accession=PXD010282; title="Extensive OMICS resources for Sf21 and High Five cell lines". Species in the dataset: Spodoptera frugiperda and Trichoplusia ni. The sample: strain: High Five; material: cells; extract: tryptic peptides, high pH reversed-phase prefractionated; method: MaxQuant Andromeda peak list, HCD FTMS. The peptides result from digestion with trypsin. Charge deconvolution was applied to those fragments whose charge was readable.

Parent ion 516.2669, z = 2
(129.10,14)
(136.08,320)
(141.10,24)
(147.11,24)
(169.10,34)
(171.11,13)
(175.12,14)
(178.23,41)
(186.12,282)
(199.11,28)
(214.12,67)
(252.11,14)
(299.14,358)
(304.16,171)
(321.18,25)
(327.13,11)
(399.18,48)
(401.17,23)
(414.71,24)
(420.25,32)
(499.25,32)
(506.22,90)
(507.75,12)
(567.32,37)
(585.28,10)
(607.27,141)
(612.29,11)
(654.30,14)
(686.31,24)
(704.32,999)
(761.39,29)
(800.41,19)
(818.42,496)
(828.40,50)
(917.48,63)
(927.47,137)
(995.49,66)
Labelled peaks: 818.42 (y8); 186.12 (a2); 214.12 (b2); 917.48 (y9); 399.18 (GGHF internal); 567.32 (y5); 420.25 (y4); 761.39 (y7); 321.18 (y3); 147.11 (y1); 800.41 (y8-18); 129.10 (y1-18); 252.11 (GGH internal); 507.75 (precursor-17^2); 612.29 (b6)
Potential peptides: {"NVGGHFVSSK": 0.99}
Calculated monoisotopic mass: 1030.5196 Da; Intensity explained: 31%; Cleavages seen: 7 of 9; Measured neutral mass: 1030.519 Da